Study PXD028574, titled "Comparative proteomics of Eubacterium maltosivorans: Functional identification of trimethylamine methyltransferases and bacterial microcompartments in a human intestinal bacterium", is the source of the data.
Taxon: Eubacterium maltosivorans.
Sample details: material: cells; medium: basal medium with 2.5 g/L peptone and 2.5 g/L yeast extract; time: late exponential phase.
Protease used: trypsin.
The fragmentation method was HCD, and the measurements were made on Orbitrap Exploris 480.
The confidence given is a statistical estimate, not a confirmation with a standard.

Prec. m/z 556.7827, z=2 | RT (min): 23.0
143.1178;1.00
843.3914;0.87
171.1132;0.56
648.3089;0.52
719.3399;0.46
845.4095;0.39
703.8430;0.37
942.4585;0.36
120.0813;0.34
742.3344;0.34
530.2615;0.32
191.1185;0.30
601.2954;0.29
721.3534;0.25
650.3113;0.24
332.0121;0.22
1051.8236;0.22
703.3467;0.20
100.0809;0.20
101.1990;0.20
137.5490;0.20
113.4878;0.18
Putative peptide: GLVTSTEMFK (confidence 90%)
Precursor error: -6.7 ppm; Share of listed intensity explained: 43%; Bond coverage: 3 of 9; Organism: Eubacterium maltosivorans; Neutral mass: 1111.551 Da; Residues whose order the peaks leave open: G1-L2, S5-K10
Interpreted peaks:
y6	742.3344
y7	843.3914
y8	942.4585
b2	171.1132
a2	143.1178
imm. F	120.0813